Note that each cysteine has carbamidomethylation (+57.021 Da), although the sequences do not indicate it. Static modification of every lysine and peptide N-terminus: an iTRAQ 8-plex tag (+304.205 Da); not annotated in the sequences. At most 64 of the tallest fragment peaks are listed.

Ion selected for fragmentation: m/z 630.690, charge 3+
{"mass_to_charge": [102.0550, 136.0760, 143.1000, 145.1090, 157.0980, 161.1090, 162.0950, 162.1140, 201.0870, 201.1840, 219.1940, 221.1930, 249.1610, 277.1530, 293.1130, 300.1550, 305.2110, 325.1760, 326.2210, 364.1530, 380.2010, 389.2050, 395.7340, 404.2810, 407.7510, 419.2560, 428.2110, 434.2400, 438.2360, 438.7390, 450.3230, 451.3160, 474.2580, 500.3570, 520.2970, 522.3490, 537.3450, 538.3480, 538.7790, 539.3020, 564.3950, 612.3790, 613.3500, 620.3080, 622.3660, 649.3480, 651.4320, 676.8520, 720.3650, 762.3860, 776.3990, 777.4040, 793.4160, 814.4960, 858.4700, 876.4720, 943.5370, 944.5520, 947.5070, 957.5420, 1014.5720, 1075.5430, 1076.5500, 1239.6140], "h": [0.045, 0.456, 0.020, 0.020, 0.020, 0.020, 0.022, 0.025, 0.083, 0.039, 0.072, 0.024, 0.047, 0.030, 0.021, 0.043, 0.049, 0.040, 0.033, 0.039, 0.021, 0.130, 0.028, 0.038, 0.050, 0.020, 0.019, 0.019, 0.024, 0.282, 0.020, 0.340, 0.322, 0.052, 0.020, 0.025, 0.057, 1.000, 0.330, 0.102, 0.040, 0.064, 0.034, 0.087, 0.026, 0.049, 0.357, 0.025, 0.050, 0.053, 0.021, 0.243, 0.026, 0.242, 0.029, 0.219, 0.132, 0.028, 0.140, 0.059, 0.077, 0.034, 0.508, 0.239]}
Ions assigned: 102.0550 -> E immonium, 136.0760 -> Y immonium, 201.0870 -> int(AE), 249.1610 -> int(YI-CO), 277.1530 -> int(YI), 293.1130 -> int(EY), 300.1550 -> int(VAE), 305.2110 -> tag ion, 326.2210 -> y3^2+, 407.7510 -> y4^2+, 419.2560 -> b1, 428.2110 -> int(EQVA), 451.3160 -> y1, 520.2970 -> b2, 538.3480 -> y2, 649.3480 -> b3, 651.4320 -> y3, 777.4040 -> b4, 814.4960 -> y4, 876.4720 -> b5, 943.5370 -> y5, 947.5070 -> b6, 1014.5720 -> y6, 1076.5500 -> b7, 1239.6140 -> b8
Candidate peptides: {"NTEQVAEYISK": "99%"}
Mods: only the fixed ones | Chemical formula: C69[13C]14H136N20[15N]2O27 | Calculated mass: 1889.0356 Da | Explained intensity: 65% | Bonds covered: 10 of 10 | From protein: Flavodoxin-like domain-containing protein (PTTT1_LOCUS35102, A0A8J9X989) | Protein positions: 49-59 | Neutral mass: 1889.048 Da | Residues whose order the peaks leave open: none

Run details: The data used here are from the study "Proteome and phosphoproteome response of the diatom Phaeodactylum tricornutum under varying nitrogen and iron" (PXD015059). Sampled organism(s): Phaeodactylum tricornutum. Conditions of this sample: material: cells. The digest was prepared with trypsin. MS used: LTQ Orbitrap Velos.